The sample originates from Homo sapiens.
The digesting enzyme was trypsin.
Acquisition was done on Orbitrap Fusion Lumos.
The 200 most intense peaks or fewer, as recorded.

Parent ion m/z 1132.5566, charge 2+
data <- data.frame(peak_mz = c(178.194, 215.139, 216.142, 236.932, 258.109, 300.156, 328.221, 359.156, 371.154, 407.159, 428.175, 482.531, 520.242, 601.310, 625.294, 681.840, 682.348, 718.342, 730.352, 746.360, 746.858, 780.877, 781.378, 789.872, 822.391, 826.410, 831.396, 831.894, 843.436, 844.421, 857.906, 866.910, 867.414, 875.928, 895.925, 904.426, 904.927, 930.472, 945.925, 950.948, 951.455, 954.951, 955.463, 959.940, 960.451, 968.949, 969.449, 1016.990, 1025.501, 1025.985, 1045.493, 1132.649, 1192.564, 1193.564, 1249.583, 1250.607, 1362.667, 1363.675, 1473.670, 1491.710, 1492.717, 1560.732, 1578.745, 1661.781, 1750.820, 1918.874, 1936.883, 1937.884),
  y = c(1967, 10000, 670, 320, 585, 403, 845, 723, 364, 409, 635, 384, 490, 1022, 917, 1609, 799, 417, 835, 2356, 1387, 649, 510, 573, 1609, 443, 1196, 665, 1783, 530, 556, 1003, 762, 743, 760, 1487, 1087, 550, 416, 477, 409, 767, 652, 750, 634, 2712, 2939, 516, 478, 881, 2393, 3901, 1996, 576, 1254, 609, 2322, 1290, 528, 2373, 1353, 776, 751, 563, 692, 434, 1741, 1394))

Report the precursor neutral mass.
2263.099 Da. Working: subtract the proton mass 1.00728 from the m/z, then multiply by 2.

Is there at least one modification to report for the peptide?
No modifications to list.

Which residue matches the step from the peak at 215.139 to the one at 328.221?
A difference of 113.082 is observed; it matches leucine or isoleucine (L/I), residue mass 113.084.

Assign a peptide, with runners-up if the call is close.
KTFSHELSDFGLESTAGEIPV (confident, 99%)

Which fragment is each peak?
215.139 -> y2; 216.142 -> y2 iso1; 258.109 -> int. AGE; 300.156 -> int. GLE; 328.221 -> y3; 359.156 -> int. TAGE; 407.159 -> int. SDFG; 601.310 -> b5; 625.294 -> b11++; 681.840 -> b12++; 682.348 -> b12++ iso1; 730.352 -> b6; 746.360 -> b13++; 746.858 -> b13++ iso1; 780.877 -> b14-H2O++; 781.378 -> b14-H2O++ iso1; 789.872 -> b14++; 826.410 -> b7-NH3; 831.396 -> b15-H2O++; 831.894 -> b15-H2O++ iso1; 843.436 -> b7; 866.910 -> b16-H2O++; 867.414 -> b16-H2O++ iso1; 875.928 -> b16++; 895.925 -> b17-NH3++; 904.426 -> b17++; 904.927 -> b17++ iso1; 930.472 -> b8; 959.940 -> b18-H2O++; 968.949 -> b18++; 969.449 -> b18++ iso1; 1016.990 -> b19-NH3++; 1025.501 -> b19++; 1045.493 -> b9; 1192.564 -> b10; 1193.564 -> b10 iso1; 1249.583 -> b11; 1362.667 -> b12; 1363.675 -> b12 iso1; 1491.710 -> b13; 1492.717 -> b13 iso1; 1560.732 -> b14-H2O; 1578.745 -> b14; 1661.781 -> b15-H2O; 1750.820 -> b16; 1918.874 -> b18-H2O; 1936.883 -> b18; 1937.884 -> b18 iso1

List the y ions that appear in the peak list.
y2 and y3.

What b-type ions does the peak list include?
b5, b6, b7, b8, b9, b10, b11, b12, b13, b14, b16, b17, b18 and b19.